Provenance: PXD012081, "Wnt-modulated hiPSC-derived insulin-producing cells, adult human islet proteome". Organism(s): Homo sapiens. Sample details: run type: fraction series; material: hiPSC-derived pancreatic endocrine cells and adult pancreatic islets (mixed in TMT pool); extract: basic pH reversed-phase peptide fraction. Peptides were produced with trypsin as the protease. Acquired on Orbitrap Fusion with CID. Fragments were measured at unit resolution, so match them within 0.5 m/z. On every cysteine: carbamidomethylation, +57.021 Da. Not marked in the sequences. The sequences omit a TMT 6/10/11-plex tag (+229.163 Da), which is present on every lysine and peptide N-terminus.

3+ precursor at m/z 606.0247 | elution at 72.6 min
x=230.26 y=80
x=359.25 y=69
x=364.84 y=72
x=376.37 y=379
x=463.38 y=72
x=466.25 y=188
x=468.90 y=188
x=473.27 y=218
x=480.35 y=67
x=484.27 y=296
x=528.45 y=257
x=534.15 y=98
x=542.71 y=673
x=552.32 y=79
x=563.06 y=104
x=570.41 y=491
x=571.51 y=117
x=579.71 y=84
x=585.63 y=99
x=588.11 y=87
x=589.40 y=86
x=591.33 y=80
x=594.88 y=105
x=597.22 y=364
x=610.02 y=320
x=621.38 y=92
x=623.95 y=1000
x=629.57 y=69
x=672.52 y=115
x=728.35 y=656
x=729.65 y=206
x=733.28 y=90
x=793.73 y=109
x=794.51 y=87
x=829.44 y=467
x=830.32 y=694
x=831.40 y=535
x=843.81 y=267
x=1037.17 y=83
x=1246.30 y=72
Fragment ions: 376.37 [y1], 468.90 [b4++], 473.27 [y2], 542.71 [b5++], 552.32 [y3-H2O], 570.41 [y3], 571.51 [y3 isotope], 623.95 [b6++], 672.52 [b7++], 729.65 [y8++], 733.28 [y4]
Hits:
1. EGYKFYPPK (0.99)
Molecular formula: C80[13C]12H137N14[15N]3O20; Precursor mass error: -0.9 ppm; Share of listed intensity explained: 39%; Cleavages seen: 6 of 8; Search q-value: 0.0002; Protein match: Bifunctional phosphoribosylaminoimidazole carboxylase/phosphoribosylaminoimidazole succinocarboxamide synthetase (PAICS, P22234); Measured neutral mass: 1815.052 Da; Order taken from the database: G2-K4